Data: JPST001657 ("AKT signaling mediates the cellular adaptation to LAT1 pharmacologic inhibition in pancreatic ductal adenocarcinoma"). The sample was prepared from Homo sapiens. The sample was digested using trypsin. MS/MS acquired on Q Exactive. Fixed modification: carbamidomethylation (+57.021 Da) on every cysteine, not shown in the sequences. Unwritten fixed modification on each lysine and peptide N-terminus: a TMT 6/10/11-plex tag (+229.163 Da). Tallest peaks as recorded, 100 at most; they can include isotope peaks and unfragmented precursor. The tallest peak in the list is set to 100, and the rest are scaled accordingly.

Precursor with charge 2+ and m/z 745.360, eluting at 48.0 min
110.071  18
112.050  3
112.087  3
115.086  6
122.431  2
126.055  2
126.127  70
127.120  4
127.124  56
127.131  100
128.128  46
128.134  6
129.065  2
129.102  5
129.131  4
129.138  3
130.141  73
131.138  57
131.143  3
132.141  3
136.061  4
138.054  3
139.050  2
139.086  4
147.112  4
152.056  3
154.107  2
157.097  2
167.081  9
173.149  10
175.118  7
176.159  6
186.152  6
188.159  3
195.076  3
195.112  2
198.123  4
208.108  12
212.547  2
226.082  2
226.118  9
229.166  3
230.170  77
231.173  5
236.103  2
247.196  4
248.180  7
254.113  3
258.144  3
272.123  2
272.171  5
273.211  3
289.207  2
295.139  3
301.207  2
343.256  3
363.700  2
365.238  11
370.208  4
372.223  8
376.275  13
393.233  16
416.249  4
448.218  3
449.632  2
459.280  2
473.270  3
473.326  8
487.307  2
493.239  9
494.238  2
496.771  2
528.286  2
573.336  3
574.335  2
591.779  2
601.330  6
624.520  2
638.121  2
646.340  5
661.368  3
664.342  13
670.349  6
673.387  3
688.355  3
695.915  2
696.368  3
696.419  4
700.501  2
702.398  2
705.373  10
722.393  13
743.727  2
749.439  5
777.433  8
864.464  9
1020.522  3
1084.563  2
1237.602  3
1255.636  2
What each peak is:
m/z 112.087: imm. R-NH3
m/z 126.127: tag reporter
m/z 127.120: tag reporter
m/z 127.124: tag reporter
m/z 127.131: tag reporter
m/z 128.128: tag reporter
m/z 128.134: tag reporter
m/z 129.131: tag reporter
m/z 129.138: tag reporter
m/z 130.141: tag reporter
m/z 131.138: tag reporter
m/z 131.143: tag reporter
m/z 132.141: tag reporter isotope
m/z 175.118: y1
m/z 230.170: whole tag
m/z 231.173: whole tag isotope
m/z 416.249: b1
m/z 473.270: b2
m/z 528.286: y4
m/z 573.336: a3
m/z 574.335: a3 isotope
m/z 601.330: b3
m/z 670.349: b4-H3PO4
m/z 696.368: precursor-H3PO4++
m/z 705.373: y6-NH3
m/z 722.393: y6
Interpretation: WGQS(ph)PPPQQR 90%
Calculated mass: 1488.7078 Da
Explained intensity: 63%
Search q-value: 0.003
Protein: Peroxisome proliferator-activated receptor gamma coactivator-related protein 1 (PPRC1, Q5VV67)
Organism: Homo sapiens
Neutral mass: 1488.705 Da
Order not shown by the fragments: P7-Q9